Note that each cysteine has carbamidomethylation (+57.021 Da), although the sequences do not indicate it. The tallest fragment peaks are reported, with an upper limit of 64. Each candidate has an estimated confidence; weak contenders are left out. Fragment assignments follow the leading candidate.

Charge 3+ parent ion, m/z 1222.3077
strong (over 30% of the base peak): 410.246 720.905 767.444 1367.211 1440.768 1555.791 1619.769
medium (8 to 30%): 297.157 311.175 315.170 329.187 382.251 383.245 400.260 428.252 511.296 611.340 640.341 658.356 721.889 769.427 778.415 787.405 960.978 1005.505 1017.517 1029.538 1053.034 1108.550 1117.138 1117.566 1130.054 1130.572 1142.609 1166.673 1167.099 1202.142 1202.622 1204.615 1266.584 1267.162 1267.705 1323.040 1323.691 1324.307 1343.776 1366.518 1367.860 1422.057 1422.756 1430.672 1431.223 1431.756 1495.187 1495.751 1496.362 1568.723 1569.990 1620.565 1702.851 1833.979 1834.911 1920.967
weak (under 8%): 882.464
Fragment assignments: 383.245 = y3, 611.340 = y5, 767.444 = y6, 882.464 = y7, 1029.538 = y8, 1142.609 = y9, 1440.768 = y12, 720.905 = y12²⁺, 1555.791 = y13, 778.415 = y13²⁺, 1702.851 = y14, 1920.967 = y16, 960.978 = y16²⁺, 1017.517 = y17²⁺, 1053.034 = y18²⁺, 1202.142 = y21²⁺, 329.187 = b4, 428.252 = b5, 1422.756 = y12-H2O, 1108.550 = y19-NH3²⁺, 311.175 = b4-H2O, 410.246 = b5-H2O, 511.296 = b6-H2O, 658.356 = b7-H2O, 787.405 = b8-H2O, 400.260 = a5
Candidate sequences:
1) GIGTVTFEQSIEAVQAISMFN[+0.9840]GQLLFDRPMHVK | very likely
Elemental formula: C164H258N42O49S2; Precursor mass error: +15.9 ppm; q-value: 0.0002; Order not fixed by the main ion series: G1-T4, T6-E12, A13-Q15, S18-M19, G22-L24, P29-M30, H31-K33

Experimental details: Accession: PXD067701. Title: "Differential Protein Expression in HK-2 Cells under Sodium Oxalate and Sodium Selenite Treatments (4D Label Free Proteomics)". Sampled organism(s): Homo sapiens. Sample details: strain: HK-2; material: cells. Enzyme: trypsin. Instrument: Q Exactive; fragmentation: HCD.